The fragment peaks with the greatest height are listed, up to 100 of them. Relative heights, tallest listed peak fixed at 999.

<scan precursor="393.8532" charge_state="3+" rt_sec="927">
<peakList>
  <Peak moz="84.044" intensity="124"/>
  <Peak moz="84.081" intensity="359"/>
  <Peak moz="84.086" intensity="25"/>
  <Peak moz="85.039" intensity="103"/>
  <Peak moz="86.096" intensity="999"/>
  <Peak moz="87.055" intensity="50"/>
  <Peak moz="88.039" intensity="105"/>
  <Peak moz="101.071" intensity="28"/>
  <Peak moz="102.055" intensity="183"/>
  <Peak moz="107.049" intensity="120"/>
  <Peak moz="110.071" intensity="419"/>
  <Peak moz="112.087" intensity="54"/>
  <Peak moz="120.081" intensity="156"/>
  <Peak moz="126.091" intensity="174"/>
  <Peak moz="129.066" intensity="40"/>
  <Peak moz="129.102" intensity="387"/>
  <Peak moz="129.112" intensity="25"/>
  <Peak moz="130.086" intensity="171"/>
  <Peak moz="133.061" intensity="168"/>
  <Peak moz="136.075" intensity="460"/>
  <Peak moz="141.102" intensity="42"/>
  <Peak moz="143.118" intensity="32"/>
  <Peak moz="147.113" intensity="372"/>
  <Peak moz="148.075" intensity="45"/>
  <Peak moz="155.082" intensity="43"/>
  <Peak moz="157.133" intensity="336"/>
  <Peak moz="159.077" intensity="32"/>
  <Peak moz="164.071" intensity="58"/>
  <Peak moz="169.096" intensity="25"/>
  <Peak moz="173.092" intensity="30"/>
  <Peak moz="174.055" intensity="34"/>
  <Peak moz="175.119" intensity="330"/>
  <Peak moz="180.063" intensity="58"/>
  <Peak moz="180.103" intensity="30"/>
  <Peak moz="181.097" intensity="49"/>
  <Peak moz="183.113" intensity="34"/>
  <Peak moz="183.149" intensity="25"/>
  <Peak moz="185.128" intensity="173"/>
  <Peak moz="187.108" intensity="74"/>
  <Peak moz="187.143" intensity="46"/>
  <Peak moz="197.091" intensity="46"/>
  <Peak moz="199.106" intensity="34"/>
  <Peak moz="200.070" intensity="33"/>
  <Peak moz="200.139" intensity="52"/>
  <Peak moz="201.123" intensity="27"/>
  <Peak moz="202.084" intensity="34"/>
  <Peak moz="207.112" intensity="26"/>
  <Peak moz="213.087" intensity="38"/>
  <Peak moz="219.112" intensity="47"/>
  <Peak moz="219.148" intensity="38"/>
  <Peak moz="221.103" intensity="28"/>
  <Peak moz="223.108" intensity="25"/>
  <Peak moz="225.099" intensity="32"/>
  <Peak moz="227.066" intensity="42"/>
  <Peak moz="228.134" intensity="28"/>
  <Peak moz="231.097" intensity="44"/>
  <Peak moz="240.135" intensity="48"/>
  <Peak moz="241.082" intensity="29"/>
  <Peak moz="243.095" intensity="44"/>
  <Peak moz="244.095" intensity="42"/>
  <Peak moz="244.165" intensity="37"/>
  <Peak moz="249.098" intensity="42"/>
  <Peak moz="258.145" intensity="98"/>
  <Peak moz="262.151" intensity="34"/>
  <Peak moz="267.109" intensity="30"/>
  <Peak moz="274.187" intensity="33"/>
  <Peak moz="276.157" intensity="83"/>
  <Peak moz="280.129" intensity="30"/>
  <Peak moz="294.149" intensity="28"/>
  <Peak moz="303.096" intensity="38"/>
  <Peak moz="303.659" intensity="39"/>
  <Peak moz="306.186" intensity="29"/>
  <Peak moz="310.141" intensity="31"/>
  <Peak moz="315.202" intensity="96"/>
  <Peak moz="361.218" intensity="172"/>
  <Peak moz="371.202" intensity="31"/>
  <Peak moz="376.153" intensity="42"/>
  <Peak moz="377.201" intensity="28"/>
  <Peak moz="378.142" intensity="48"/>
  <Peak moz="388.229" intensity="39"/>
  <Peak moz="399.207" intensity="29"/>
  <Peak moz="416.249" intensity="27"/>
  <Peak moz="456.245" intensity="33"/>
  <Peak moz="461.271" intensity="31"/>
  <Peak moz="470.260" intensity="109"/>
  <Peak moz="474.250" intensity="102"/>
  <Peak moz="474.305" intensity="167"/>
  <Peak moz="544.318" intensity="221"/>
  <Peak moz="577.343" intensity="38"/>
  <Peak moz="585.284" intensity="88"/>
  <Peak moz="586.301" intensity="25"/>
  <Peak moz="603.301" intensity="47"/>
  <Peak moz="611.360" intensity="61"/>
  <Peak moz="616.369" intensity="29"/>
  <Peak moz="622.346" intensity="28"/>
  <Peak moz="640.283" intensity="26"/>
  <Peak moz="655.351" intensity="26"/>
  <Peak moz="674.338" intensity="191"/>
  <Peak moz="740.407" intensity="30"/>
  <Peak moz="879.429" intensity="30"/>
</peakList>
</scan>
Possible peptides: {"M(+15.99)YEEHLK(+58.01)R": "30%", "something unlisted": "70%"}
Marked peaks:
- 175.119: y1
- 361.218: y2
- 474.305: y3
- 611.360: y4
- 306.186: y4^2
- 740.407: y5
- 376.153: b3-CH4SO
- 84.044: imm(E-H2O)
- 86.096: imm(L/I)
- 102.055: imm(E)
- 110.071: imm(H)
- 112.087: imm(R-NH3)
- 129.112: imm(R)
- 136.075: imm(Y)

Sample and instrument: The study covers Caenorhabditis elegans and Homo sapiens. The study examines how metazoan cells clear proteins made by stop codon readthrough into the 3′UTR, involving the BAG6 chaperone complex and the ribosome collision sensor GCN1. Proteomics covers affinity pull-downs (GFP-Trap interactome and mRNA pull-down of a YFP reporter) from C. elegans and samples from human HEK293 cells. Digestion protease: trypsin. MS instrument: Q Exactive HF | fragmentation: HCD.